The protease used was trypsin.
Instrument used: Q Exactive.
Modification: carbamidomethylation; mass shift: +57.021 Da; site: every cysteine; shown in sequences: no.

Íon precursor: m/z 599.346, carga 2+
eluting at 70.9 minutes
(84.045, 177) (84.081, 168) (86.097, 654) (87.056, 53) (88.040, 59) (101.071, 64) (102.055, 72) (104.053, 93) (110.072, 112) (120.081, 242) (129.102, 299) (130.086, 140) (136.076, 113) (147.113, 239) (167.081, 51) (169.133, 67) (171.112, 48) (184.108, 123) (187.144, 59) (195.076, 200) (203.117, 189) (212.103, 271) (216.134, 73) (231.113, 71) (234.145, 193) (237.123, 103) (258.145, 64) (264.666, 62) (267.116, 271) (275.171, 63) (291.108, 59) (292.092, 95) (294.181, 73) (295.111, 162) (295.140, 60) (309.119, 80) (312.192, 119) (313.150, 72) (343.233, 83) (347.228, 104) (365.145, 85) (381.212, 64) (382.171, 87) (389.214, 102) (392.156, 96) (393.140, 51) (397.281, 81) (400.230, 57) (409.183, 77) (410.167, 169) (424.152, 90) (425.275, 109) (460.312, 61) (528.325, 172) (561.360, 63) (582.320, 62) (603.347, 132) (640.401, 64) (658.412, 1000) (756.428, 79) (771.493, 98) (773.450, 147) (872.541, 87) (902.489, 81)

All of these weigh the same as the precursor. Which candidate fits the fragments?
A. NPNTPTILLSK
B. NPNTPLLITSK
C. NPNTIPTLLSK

Option C: NPNTIPTLLSK. Matches (b and y ions) = 7 for A, 6 for B and 9 for C.

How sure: 99%
Assignments: 84.081: K-NH3 immonium | 86.097: L/I immonium | 87.056: a1 | 129.102: y1-H2O | 130.086: y1-NH3 | 147.113: y1 | 184.108: a2 | 195.076: b2-NH3 | 212.103: b2 | 216.134: y2-H2O | 234.145: y2 | 294.181: int TIP-H2O | 295.140: int PNT-H2O | 309.119: b3-NH3 | 312.192: int TIP | 313.150: int PNT | 347.228: y3 | 409.183: b4-H2O | 410.167: b4-NH3 | 425.275: int IPTL | 460.312: y4 | 561.360: y5 | 640.401: y6-H2O | 658.412: y6 | 771.493: y7 | 872.541: y8
Another precursor seems to contribute: M[Oxidation]FEGLTLNQK, charge 2, m/z 598.80; its peaks: 275.171: y2 | 295.111: b2 | 389.214: y3 | 424.152: b3 | 603.347: y5 | 773.450: y7 | 902.489: y8